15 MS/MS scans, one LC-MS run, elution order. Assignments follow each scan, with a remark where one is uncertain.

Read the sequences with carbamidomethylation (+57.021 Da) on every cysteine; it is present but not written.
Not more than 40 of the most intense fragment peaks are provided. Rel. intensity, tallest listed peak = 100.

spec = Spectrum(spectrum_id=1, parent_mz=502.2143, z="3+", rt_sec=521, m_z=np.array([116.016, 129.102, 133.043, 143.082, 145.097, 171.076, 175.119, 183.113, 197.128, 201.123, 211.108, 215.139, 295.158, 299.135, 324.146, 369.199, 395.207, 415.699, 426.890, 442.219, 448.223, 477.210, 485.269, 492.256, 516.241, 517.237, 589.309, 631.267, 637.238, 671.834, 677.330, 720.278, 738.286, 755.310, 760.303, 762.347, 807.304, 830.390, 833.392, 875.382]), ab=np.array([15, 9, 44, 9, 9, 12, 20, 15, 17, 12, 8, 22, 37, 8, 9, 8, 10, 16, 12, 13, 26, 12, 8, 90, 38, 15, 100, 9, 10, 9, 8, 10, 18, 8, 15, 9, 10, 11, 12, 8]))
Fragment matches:
| m/z | ion |
|---|---|
| 133.043 | C(cam) immonium |
| 175.119 | y1 |
| 201.123 | a2 |
| 211.108 | b2-H2O |
| 295.158 | y5(2+) |
| 395.207 | y3 |
| 477.210 | b4-H2O |
| 492.256 | y4 |
| 589.309 | y5 |
| 637.238 | b5-H2O |
| 738.286 | b6-H2O |
Candidate: EVEHCTCPPGYR - 90%

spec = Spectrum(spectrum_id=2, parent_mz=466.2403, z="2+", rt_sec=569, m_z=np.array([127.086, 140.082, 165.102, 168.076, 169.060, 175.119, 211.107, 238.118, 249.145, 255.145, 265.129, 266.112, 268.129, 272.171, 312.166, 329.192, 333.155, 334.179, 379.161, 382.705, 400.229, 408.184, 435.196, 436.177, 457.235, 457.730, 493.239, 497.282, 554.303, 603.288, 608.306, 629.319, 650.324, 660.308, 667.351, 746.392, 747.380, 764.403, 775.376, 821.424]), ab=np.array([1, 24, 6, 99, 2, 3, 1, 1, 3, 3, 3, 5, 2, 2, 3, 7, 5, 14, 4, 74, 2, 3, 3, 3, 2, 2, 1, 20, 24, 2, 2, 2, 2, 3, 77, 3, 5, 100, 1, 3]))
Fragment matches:
| m/z | ion |
|---|---|
| 175.119 | y1 |
| 249.145 | y4(2+) |
| 255.145 | y2-NH3 |
| 272.171 | y2 |
| 400.229 | y3 |
| 435.196 | b4 |
| 457.235 | precursor-H2O(2+) |
| 457.730 | precursor-NH3(2+) |
| 497.282 | y4 |
| 660.308 | b6 |
Candidate: HPEAPQPR - 90%

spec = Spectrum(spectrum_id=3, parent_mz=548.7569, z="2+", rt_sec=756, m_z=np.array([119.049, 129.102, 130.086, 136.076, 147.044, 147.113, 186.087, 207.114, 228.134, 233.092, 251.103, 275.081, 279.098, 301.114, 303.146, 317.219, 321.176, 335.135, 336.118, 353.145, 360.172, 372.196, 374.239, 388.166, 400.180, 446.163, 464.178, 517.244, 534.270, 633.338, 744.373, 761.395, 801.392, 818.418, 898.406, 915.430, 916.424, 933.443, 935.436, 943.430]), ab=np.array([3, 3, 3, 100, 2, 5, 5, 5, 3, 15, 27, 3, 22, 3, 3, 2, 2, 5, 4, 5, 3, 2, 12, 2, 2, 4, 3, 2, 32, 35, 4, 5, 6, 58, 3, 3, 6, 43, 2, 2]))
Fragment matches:
| m/z | ion |
|---|---|
| 129.102 | y1-H2O |
| 130.086 | y1-NH3 |
| 136.076 | Y immonium |
| 147.113 | y1 |
| 186.087 | int GQ |
| 228.134 | int QV |
| 251.103 | a2 |
| 275.081 | int CGG |
| 279.098 | b2 |
| 301.114 | int DGQ |
| 317.219 | y3 |
| 336.118 | b3 |
| 374.239 | y4 |
| 388.166 | int QVC |
| 400.180 | int DGQV |
| 446.163 | b4-H2O |
| 464.178 | b4 |
| 517.244 | y5-NH3 |
| 534.270 | y5 |
| 633.338 | y6 |
| 744.373 | y7-NH3 |
| 761.395 | y7 |
| 801.392 | y8-NH3 |
| 818.418 | y8 |
| 915.430 | y9-H2O |
| 916.424 | y9-NH3 |
| 933.443 | y9 |
Candidate: YDGQVCGGLK - 99%

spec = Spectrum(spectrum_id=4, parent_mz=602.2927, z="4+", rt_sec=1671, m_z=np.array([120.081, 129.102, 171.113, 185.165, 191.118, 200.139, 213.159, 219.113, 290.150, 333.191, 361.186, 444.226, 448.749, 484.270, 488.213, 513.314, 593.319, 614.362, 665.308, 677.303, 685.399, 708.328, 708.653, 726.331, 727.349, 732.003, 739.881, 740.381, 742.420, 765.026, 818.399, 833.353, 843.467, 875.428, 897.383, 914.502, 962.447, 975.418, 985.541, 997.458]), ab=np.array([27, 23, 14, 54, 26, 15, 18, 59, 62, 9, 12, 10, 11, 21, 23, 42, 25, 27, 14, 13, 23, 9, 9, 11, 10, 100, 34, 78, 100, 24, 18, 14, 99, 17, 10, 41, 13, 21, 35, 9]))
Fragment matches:
| m/z | ion |
|---|---|
| 185.165 | a2 |
| 213.159 | b2 |
| 665.308 | y17(3+) |
| 677.303 | y6 |
| 708.328 | y18(3+) |
| 732.003 | y19(3+) |
| 765.026 | y20(3+) |
| 833.353 | y14(2+) |
| 997.458 | y17(2+) |
Candidate: LVAESLKEESQEEEKEAAACR - 90%
Probable second peptide in the scan: FAAATGATPIAGR, 2+, precursor 602.33. Ions: b2 219.113, b3 290.150, b4 361.186, y5 513.314, y6 614.362, y7 685.399, y8 742.420, y9 843.467, y10 914.502, y11 985.541

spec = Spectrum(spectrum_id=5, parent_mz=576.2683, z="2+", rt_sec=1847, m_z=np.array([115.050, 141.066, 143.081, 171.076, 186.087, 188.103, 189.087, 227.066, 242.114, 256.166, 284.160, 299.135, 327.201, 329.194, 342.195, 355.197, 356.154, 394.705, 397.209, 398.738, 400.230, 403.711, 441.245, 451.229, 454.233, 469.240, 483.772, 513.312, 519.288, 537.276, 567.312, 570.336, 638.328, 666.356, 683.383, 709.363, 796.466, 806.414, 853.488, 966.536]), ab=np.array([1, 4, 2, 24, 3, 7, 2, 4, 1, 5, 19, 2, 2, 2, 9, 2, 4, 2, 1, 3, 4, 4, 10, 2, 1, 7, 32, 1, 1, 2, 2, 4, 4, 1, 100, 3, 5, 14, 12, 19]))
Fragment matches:
| m/z | ion |
|---|---|
| 227.066 | b2-H2O |
| 394.705 | y8-H2O(2+) |
| 403.711 | y8(2+) |
| 454.233 | y9(2+) |
| 537.276 | y5 |
| 638.328 | y6 |
| 709.363 | y7 |
| 806.414 | y8 |
Candidate: [+42.0106]-SDTPATTFGGR - 90%

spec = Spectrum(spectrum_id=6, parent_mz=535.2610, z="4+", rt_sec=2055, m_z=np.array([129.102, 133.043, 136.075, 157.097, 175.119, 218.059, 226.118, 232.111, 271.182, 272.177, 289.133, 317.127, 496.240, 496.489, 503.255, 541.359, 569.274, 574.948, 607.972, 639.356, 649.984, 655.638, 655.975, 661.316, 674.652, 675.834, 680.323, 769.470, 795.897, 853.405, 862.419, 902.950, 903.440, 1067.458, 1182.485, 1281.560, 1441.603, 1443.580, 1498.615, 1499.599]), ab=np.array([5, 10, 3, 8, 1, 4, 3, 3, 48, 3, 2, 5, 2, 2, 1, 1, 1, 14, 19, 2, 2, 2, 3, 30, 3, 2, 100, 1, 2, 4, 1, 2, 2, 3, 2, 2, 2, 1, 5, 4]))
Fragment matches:
| m/z | ion |
|---|---|
| 129.102 | a2 |
| 133.043 | C(cam) immonium |
| 136.075 | Y immonium |
| 157.097 | b2 |
| 175.119 | y1 |
| 218.059 | int GC |
| 271.182 | y4(2+) |
| 289.133 | a3 |
| 317.127 | b3 |
| 496.240 | y16(4+) |
| 496.489 | y16(4+)+i |
| 541.359 | y4 |
| 574.948 | y14(3+) |
| 607.972 | y15(3+) |
| 639.356 | y5-NH3 |
| 661.316 | y16(3+) |
| 675.834 | y11(2+) |
| 680.323 | y17(3+) |
| 769.470 | y6 |
| 795.897 | y13-NH3(2+) |
| 853.405 | y14-NH3(2+) |
| 902.950 | y15-NH3(2+) |
Candidate: VGCVDTRSGNCYLDIRPR - 90%

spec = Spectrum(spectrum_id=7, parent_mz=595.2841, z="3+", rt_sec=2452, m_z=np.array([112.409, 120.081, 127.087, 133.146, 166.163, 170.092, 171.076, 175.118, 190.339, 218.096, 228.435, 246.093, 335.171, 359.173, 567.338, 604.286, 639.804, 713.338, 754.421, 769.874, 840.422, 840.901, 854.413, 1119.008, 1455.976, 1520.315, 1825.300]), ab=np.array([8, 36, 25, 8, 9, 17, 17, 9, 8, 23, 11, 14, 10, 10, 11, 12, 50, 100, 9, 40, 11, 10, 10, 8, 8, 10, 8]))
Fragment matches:
| m/z | ion |
|---|---|
| 120.081 | F immonium |
| 175.118 | y1 |
| 218.096 | a2 |
| 246.093 | b2 |
| 359.173 | b3 |
| 604.286 | y9(2+) |
| 639.804 | y10(2+) |
| 713.338 | y11(2+) |
| 769.874 | y12(2+) |
Candidate: NMIFACQDNYRPVR - 90%

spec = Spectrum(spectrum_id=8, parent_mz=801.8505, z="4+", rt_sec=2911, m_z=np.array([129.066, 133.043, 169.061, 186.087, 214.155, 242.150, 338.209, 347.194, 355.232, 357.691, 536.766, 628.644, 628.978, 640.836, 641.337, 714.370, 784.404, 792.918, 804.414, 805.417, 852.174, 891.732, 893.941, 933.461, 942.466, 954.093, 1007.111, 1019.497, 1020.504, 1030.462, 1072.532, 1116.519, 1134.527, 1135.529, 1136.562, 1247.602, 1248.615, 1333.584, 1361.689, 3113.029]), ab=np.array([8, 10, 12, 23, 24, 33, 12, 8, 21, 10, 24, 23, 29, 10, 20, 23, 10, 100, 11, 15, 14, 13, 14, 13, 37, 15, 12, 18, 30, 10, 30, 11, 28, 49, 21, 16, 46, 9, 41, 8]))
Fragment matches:
| m/z | ion |
|---|---|
| 133.043 | C(cam) immonium |
| 169.061 | b2-NH3 |
| 186.087 | b2 |
| 357.691 | y6(2+) |
| 628.644 | y17(3+) |
| 628.978 | y17(3+)+i |
| 714.370 | y6 |
| 891.732 | y24(3+) |
| 893.941 | y16(2+) |
| 933.461 | y17-H2O(2+) |
| 942.466 | y17(2+) |
| 1007.111 | y27(3+) |
| 1116.519 | y9 |
Candidate: GQCSVTSGHCSCPPGFQGALCELPCKPGR - 60% / none of these - 40%
Probable second peptide in the scan: QLLLDSQSQLEEAK, 2+, precursor 801.42. Ions: b2 242.150, y3 347.194, b3 355.232, y7 804.414, y9 1019.497, y10 1134.527

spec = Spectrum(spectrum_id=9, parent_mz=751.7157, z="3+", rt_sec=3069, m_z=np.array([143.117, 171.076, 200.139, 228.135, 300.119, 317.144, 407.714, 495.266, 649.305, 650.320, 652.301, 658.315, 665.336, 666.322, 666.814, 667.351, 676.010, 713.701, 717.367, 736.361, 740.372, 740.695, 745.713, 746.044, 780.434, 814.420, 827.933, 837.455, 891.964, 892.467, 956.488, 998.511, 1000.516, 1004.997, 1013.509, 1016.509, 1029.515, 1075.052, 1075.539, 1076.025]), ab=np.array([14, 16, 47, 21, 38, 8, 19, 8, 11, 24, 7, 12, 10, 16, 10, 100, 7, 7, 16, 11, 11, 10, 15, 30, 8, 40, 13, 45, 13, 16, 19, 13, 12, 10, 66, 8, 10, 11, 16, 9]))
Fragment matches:
| m/z | ion |
|---|---|
| 200.139 | a2 |
| 228.135 | b2 |
| 407.714 | y6(2+) |
| 676.010 | y17(3+) |
| 713.701 | y18(3+) |
| 717.367 | y5 |
| 745.713 | precursor-H2O(3+) |
| 746.044 | precursor-NH3(3+) |
| 814.420 | y6 |
| 827.933 | y14(2+) |
| 891.964 | y15(2+) |
| 892.467 | y15(2+)+i |
| 956.488 | y16(2+) |
| 1004.997 | y17-NH3(2+) |
| 1013.509 | y17(2+) |
| 1029.515 | y8 |
Candidate: NLNEQGLRDIANTPHELYR - 90%

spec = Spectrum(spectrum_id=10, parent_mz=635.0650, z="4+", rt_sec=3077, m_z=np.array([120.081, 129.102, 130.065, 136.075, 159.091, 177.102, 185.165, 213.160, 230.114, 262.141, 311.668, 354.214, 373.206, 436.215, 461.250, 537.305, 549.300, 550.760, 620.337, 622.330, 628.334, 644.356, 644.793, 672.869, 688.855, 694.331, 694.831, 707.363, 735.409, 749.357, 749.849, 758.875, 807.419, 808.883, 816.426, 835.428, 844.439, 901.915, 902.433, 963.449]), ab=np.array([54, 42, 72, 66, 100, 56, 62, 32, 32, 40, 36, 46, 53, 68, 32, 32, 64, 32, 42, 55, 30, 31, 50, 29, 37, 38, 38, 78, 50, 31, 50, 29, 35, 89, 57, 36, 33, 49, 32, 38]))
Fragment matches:
| m/z | ion |
|---|---|
| 129.102 | y1-H2O |
| 159.091 | W immonium |
| 262.141 | y2 |
| 311.668 | b5(2+) |
| 461.250 | b7(2+) |
| 550.760 | y9(2+) |
| 622.330 | b5 |
| 644.793 | y11(2+) |
| 694.331 | y12(2+) |
| 694.831 | y12(2+)+i |
| 735.409 | b6 |
| 749.357 | y13-H2O(2+) |
| 749.849 | y13-NH3(2+) |
| 808.883 | y14(2+) |
| 901.915 | y15(2+) |
| 963.449 | y8 |
Candidate: KIHNEIWTQVSTHAEQMELDK - 90%

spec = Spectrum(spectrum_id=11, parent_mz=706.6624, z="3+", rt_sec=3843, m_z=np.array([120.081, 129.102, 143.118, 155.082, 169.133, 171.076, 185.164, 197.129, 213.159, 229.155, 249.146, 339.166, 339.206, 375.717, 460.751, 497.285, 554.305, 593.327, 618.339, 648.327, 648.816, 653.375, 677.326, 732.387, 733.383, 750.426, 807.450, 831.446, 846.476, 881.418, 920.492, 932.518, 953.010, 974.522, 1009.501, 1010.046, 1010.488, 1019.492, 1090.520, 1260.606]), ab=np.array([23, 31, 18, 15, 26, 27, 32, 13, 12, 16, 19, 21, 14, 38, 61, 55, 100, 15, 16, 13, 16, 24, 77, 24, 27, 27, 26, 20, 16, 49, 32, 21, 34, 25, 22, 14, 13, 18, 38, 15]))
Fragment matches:
| m/z | ion |
|---|---|
| 120.081 | F immonium |
| 129.102 | a2 |
| 339.166 | y5(2+) |
| 677.326 | y5 |
| 881.418 | y7 |
Candidate: GVMEHLENQAQGFPEEFR - 60% / none of these - 40%

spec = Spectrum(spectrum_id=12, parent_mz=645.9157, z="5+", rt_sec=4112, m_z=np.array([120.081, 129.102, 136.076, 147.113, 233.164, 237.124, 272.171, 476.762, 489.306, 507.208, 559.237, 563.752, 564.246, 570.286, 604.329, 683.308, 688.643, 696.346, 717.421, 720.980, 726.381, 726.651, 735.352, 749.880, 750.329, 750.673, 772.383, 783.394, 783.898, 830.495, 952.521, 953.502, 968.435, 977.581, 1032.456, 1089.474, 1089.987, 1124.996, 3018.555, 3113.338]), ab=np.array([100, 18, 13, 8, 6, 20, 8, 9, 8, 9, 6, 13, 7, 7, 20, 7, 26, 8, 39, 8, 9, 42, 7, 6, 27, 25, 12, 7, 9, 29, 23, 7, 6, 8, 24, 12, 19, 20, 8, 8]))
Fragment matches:
| m/z | ion |
|---|---|
| 120.081 | b2-H2O(2+) |
| 129.102 | y1-H2O |
| 147.113 | y1 |
| 489.306 | y4 |
| 507.208 | b9(2+) |
| 563.752 | b10(2+) |
| 604.329 | y5 |
| 688.643 | b18(3+) |
| 717.421 | y6 |
| 726.651 | b19(3+) |
| 750.329 | b20(3+) |
| 830.495 | y7 |
| 977.581 | y8 |
| 1032.456 | b18(2+) |
| 1089.474 | b19(2+) |
| 1124.996 | b20(2+) |
Candidate: KQCTDHGADLVSIHNEEENAFILDTLQK - 90%

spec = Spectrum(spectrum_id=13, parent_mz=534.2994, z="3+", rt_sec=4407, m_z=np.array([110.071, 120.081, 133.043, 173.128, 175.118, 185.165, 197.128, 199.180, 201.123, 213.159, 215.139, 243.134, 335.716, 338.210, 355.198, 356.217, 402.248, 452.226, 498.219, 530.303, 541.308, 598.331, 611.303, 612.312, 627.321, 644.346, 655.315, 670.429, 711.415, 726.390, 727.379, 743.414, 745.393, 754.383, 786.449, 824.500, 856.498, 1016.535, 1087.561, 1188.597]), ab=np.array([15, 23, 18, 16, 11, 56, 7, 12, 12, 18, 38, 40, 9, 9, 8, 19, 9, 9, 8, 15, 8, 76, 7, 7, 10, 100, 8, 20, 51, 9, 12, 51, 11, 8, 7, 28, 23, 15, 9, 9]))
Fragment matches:
| m/z | ion |
|---|---|
| 133.043 | C(cam) immonium |
| 173.128 | int IS-CO |
| 175.118 | y1 |
| 185.165 | a2 |
| 197.128 | int LT-H2O |
| 201.123 | int IS |
| 213.159 | b2 |
| 215.139 | int LT |
| 402.248 | y3 |
| 530.303 | y4 |
| 627.321 | y5-NH3 |
| 644.346 | y5 |
| 726.390 | y6-NH3 |
| 727.379 | b7-H2O |
| 743.414 | y6 |
| 745.393 | b7 |
| 856.498 | y7 |
| 1016.535 | y8 |
| 1087.561 | y9 |
| 1188.597 | y10 |
Candidate: VISLTACLVNQNLR - 99%

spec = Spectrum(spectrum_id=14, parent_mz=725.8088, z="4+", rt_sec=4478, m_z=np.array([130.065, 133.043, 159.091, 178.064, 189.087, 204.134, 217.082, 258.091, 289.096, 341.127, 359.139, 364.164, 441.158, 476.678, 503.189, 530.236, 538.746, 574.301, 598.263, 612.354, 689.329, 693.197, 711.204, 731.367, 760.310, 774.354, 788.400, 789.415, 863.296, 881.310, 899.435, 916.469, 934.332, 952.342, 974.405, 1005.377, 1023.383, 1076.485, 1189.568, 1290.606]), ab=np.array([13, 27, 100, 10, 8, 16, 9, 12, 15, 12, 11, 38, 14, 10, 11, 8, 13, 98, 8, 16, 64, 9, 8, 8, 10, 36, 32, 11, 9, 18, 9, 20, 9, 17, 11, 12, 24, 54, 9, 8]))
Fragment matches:
| m/z | ion |
|---|---|
| 133.043 | C(cam) immonium |
| 159.091 | W immonium |
| 189.087 | a2 |
| 204.134 | y2 |
| 217.082 | b2 |
| 258.091 | int PC |
| 289.096 | int CQ |
| 341.127 | int PCT-H2O |
| 359.139 | int PCT |
| 364.164 | y3 |
| 503.189 | int CQVD |
| 530.236 | y9-NH3(2+) |
| 538.746 | y9(2+) |
| 574.301 | y5 |
| 689.329 | y6 |
| 693.197 | b6-H2O |
| 711.204 | b6 |
| 760.310 | int PCTICQ |
| 774.354 | y13(2+) |
| 788.400 | y7 |
| 863.296 | b8-H2O |
| 881.310 | b8 |
| 899.435 | y8-NH3 |
| 934.332 | b9-H2O |
| 952.342 | b9 |
| 1005.377 | b10-H2O |
| 1023.383 | b10 |
| 1076.485 | y9 |
| 1189.568 | y10 |
| 1290.606 | y11 |
Candidate: SECCSSLGAAWGSPCTICQVDPICGK - 99%

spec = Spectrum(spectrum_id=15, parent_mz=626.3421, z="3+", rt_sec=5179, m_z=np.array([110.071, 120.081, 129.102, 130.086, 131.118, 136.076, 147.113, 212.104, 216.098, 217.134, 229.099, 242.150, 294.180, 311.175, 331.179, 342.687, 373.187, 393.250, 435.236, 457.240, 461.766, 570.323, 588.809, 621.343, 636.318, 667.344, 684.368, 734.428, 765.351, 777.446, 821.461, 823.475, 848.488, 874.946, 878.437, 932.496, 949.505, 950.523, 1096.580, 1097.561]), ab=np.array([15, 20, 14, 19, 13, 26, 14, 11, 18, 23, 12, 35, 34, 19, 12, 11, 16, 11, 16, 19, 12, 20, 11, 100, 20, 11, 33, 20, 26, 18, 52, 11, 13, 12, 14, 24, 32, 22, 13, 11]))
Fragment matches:
| m/z | ion |
|---|---|
| 120.081 | F immonium |
| 129.102 | y1-H2O |
| 130.086 | y1-NH3 |
| 147.113 | y1 |
| 212.104 | int GGP |
| 216.098 | int QS |
| 229.099 | int PM |
| 242.150 | b2 |
| 294.180 | y2 |
| 311.175 | y5(2+) |
| 373.187 | int PFQ |
| 393.250 | y3 |
| 457.240 | b4 |
| 570.323 | b5 |
| 588.809 | y10-NH3(2+) |
| 621.343 | y5 |
| 667.344 | b7-NH3 |
| 684.368 | b7 |
| 734.428 | y6 |
| 821.461 | y7 |
| 932.496 | y8-NH3 |
| 1096.580 | y9 |
Candidate: IQSQIGGPFQSLPMVFK - 90%

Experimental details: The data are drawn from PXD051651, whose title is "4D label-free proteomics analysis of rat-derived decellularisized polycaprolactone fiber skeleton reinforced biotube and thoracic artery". Species sampled: Rattus norvegicus. The study profiles the proteins in two decellularized rat-derived scaffolds to judge their capacity to induce vascular regeneration as vascular grafts. It compares a decellularized polycaprolactone fiber skeleton reinforced biotube with decellularized thoracic artery using label-free proteomics. Recorded for this sample: material: decellularized polycaprolactone fiber reinforced biotube. Cleavage enzyme: trypsin. MS2 spectra: HCD, acquired on Orbitrap Fusion.